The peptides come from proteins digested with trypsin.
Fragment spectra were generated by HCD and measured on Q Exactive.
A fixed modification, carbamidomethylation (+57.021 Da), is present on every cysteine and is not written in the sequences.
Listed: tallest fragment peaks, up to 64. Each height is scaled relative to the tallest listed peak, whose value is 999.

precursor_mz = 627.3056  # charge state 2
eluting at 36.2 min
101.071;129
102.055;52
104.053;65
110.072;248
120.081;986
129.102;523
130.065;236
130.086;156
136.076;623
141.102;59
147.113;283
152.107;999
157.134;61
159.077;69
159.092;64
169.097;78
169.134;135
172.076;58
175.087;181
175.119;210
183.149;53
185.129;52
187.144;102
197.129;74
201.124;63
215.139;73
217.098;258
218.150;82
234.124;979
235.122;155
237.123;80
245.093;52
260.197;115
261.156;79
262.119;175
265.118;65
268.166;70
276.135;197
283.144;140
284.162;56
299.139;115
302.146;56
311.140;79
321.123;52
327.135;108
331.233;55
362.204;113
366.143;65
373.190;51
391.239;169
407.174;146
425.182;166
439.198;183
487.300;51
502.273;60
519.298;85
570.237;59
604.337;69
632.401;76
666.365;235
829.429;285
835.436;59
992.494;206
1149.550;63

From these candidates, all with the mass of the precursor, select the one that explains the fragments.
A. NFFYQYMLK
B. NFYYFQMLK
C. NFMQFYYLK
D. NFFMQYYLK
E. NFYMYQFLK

B
The counts of b and y ions that match are 5 for A, 9 for B, 4 for C, 4 for D and 7 for E.

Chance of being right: 99%
Assigned peaks: 120.081 Imm-F, 234.124 a(2), 136.076 Imm-Y, 129.102 y(1)-H2O, 829.429 y(6), 147.113 y(1), 666.365 y(5), 992.494 y(7), 276.135 internal-FQ, 439.198 internal-YFQ, 262.119 b(2), 391.239 y(3), 425.182 b(3), 130.086 y(1)-NH3, 407.174 b(3)-H2O, 283.144 internal-FY-CO, 101.071 Imm-Q, 260.197 y(2), 299.139 internal-YY-CO, 327.135 internal-YY, 519.298 y(4), 311.140 internal-FY, 104.053 Imm-M, 502.273 y(4)-NH3, 570.237 b(4)-H2O, 245.093 b(2)-NH3, 373.190 internal-QML